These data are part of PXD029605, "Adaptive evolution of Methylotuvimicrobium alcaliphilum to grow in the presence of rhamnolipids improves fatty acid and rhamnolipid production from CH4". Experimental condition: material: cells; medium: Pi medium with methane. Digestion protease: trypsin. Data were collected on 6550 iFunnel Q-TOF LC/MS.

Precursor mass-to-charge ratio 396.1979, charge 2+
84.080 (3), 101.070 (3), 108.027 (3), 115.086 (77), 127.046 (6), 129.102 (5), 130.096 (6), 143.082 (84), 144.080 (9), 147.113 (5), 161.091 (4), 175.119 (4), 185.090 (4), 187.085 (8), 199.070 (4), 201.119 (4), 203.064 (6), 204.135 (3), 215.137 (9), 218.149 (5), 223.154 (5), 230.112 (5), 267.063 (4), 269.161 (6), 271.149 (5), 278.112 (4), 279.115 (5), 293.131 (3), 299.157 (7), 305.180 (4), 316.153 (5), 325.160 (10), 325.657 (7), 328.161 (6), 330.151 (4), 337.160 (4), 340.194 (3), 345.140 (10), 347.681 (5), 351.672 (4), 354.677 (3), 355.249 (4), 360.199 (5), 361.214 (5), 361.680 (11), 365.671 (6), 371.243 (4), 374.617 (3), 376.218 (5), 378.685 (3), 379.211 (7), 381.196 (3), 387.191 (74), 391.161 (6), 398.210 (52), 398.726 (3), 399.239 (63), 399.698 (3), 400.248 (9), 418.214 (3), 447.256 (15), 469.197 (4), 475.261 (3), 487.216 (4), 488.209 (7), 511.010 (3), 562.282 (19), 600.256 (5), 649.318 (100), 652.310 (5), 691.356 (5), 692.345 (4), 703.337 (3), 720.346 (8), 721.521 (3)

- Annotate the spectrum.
  147.11	y1 +K
218.15	y2 +A
305.18	y3 +S
376.22	y4 +A
447.26	y5 +A
562.28	y6 +D
649.32	y7 +S
325.16	y7^2+
720.35	y8 +A
143.08	b2 +AA
230.11	b3 +S
345.14	b4 +D
487.22	b6 +AA
129.10	y1-18
316.15	y7-18^2+
703.34	y8-17
351.67	y8-18^2+
469.20	b6-18
115.09	a2
387.19	precursor-18^2+
84.08	imm. K-17

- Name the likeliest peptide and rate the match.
  AASDAASAK - almost certain, 99%

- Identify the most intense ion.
  At m/z 649.318 the ion is y7, which denotes the last 7 residues (SDAASAK), charge 1+.

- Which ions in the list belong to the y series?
  y1, y2, y3, y4, y5, y6, y7 and y8.

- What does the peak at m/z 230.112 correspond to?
  mz=230.112; ion=b3; description=the first 3 residues (AAS), charge 1+